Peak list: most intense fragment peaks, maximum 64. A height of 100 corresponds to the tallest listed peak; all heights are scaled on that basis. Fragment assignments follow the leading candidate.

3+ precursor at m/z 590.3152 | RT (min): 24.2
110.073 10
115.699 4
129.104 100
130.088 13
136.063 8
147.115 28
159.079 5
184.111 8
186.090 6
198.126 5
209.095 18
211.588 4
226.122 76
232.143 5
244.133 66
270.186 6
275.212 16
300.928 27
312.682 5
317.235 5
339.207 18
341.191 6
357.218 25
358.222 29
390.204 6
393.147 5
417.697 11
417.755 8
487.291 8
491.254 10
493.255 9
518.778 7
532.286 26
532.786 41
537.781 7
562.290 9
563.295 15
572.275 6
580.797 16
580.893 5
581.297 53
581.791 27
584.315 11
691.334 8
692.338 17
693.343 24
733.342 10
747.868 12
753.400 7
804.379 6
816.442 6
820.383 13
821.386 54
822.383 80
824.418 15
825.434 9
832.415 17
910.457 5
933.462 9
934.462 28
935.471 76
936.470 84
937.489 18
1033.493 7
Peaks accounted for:
immonium H: 110.073
y1-H2O+: 129.104
y1-NH3+: 130.088
y1+: 147.115
b2+: 159.079
y2+: 275.212
y5++: 312.682
y4+: 487.291
precursor-H2O+++: 584.315
b7+: 733.342
b14++: 747.868
y6+: 753.400
y15-H2O++: 825.434
b8+: 832.415
First choice: TGSKTEEVIAEHPDKK (90%)
PTMs: none; Formula: C75H125N21O28; Monoisotopic mass: 1767.9003 Da; Precursor mass error: +13.3 ppm; Share of listed intensity explained: 20%; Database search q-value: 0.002; Measured neutral mass: 1767.924 Da; Order not fixed by the main ion series: T1-G2, S3-E7, I9-A10, P13-D14

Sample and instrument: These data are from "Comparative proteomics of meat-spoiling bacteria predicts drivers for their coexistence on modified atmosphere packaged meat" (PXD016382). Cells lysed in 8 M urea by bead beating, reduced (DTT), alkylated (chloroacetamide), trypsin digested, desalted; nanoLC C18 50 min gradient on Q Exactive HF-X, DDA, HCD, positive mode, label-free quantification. Protein digestion was performed with trypsin. Spectra were recorded on Q Exactive HF-X using HCD fragmentation.